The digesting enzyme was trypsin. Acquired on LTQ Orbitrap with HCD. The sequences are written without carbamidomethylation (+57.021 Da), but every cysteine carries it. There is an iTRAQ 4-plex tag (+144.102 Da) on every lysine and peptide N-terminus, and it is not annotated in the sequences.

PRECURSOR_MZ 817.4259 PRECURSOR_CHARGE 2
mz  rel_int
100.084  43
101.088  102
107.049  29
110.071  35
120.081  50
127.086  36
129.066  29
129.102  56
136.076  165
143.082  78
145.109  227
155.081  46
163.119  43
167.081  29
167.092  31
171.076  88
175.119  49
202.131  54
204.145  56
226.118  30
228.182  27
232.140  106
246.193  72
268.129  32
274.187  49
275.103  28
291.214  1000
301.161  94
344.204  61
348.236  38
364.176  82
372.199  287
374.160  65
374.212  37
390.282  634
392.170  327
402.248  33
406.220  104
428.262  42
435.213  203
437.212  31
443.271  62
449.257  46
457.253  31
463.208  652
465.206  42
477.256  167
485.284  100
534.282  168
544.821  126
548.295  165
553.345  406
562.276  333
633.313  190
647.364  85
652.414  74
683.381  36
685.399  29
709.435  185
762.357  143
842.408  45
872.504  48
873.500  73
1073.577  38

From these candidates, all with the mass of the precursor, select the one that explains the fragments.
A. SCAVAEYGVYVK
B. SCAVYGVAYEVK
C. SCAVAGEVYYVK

Choice A (SCAVAEYGVYVK). For the b and y ions, the match counts are 12 for A, 6 for B and 8 for C.

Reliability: high
Interpreted peaks: 136.076 -> immonium Y, 145.109 -> intact tag, 204.145 -> a1+, 232.140 -> b1+, 274.187 -> y1-NH3+, 291.214 -> y1+, 364.176 -> a2+, 374.160 -> b2-H2O+, 390.282 -> y2+, 392.170 -> b2+, 435.213 -> a3+, 463.208 -> b3+, 534.282 -> a4+, 553.345 -> y3+, 562.276 -> b4+, 633.313 -> b5+, 652.414 -> y4+, 709.435 -> y5+, 762.357 -> b6+, 872.504 -> y6+